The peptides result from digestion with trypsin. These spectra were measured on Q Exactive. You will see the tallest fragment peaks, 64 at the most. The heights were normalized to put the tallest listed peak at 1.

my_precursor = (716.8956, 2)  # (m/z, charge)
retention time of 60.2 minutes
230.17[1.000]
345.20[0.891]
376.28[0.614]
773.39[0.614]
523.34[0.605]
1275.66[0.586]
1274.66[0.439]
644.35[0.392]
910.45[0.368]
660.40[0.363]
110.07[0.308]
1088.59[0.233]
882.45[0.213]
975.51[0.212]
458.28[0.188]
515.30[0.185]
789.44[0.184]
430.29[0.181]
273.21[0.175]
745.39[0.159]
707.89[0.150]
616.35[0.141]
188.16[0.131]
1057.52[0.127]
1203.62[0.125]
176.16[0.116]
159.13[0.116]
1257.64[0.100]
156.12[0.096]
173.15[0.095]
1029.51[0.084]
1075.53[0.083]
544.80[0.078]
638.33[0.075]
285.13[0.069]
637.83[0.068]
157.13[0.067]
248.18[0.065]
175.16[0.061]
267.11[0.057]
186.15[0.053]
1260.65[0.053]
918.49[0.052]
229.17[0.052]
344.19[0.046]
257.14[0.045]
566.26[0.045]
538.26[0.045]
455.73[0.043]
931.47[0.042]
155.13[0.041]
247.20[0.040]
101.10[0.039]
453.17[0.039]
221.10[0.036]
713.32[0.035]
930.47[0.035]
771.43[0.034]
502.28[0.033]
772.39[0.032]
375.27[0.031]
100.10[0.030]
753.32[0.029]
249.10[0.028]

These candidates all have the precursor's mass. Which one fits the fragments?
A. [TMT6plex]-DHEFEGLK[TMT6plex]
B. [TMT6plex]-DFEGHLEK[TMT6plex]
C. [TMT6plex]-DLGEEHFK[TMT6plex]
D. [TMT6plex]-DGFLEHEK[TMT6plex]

Selected: C, [TMT6plex]-DLGEEHFK[TMT6plex]. Per candidate, the matched b and y ions number 5 for A, 5 for B, 16 for C and 6 for D.

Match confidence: 99%
Ions assigned:
| m/z | ion |
|---|---|
| 110.07 | imm H |
| 230.17 | tag ion |
| 249.10 | internal-EH-H2O |
| 257.14 | internal-HF-CO |
| 267.11 | internal-EH |
| 285.13 | internal-HF |
| 345.20 | b1 |
| 376.28 | y1 |
| 430.29 | a2 |
| 453.17 | internal-GEEH |
| 455.73 | b6++ |
| 458.28 | b2 |
| 515.30 | b3 |
| 523.34 | y2 |
| 544.80 | y7++ |
| 616.35 | a4 |
| 644.35 | b4 |
| 660.40 | y3 |
| 707.89 | p-H2O++ |
| 745.39 | a5 |
| 771.43 | y4-H2O |
| 773.39 | b5 |
| 789.44 | y4 |
| 882.45 | a6 |
| 910.45 | b6 |
| 918.49 | y5 |
| 975.51 | y6 |
| 1029.51 | a7 |
| 1057.52 | b7 |
| 1088.59 | y7 |